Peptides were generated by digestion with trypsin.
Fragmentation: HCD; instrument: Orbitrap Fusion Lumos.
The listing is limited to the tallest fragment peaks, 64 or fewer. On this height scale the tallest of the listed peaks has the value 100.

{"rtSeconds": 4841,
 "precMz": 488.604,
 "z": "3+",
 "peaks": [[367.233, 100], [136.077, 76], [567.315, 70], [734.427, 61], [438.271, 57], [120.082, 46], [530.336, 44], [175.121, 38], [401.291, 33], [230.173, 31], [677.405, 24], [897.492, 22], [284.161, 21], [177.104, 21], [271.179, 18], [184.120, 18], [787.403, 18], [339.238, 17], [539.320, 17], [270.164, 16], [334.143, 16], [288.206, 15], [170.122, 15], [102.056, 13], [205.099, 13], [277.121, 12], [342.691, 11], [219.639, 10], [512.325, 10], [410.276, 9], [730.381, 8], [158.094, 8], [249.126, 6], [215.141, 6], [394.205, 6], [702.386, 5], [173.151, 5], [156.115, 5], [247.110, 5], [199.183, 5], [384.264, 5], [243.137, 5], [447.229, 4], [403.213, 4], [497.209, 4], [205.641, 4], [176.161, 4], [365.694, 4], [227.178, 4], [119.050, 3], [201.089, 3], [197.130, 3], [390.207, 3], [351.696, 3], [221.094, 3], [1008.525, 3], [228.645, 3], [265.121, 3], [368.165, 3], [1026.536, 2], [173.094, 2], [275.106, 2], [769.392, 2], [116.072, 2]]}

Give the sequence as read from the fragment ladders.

For the precursor at m/z 488.604 in charge state 3+, the neutral mass is 1462.790 Da.

y ions: C-terminus first, starting mass water plus a proton (19.018):
y1 175.121: +156.103 = R
y2 288.206: +113.085 = L/I
y3 401.291: +113.085 = L/I
y4 530.336: +129.045 = E
y5 677.405: +147.069 = F
y6 734.427: +57.022 = G
y7 897.492: +163.065 = Y
y8 1026.536: +129.044 = E
What remains between the final y ion and the whole peptide (MH+)? 437.26 = tentatively A + H, after taking off the terminal +229.16, order unknown

b ions in order from the N-terminus, measured from a proton (1.007):
b1 367.233: +366.226 = H with the terminal +229.16
b2 438.271: +71.038 = A
b3 567.315: +129.044 = E
b4 730.381: +163.066 = Y
b5 787.403: +57.022 = G

The assignment is (+229.16)-HAEYGFEILR, and calculation gives its mass as 1462.777 Da. The steps do not tell L from I, so the letters chosen there are not shown by the ladders.

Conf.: 99%
Assigned peaks: 175.121 y1; 288.206 y2; 401.291 y3; 530.336 y4; 677.405 y5; 734.427 y6; 897.492 y7; 1026.536 y8; 367.233 b1; 184.120 b1^2; 438.271 b2; 219.639 b2^2; 567.315 b3; 284.161 b3^2; 730.381 b4; 365.694 b4^2; 787.403 b5; 394.205 b5^2; 158.094 y1-NH3; 271.179 y2-NH3; 384.264 y3-NH3; 512.325 y4-H2O; 1008.525 y8-H2O; 769.392 b5-H2O; 339.238 a1; 410.276 a2; 539.320 a3; 702.386 a4; 173.094 int AE-CO; 177.104 int GF-CO; 199.183 int IL-CO; 201.089 int AE; 205.099 int GF; 215.141 int EI-CO; 221.094 int YG; 227.178 int IL; 243.137 int EI; 249.126 int FE-CO; 277.121 int FE; 334.143 int GFE; 368.165 int YGF; 390.207 int FEI; 447.229 int GFEI; 497.209 int EYGF; 102.056 imm E; 120.082 imm F; 136.077 imm Y; 230.173 intact tag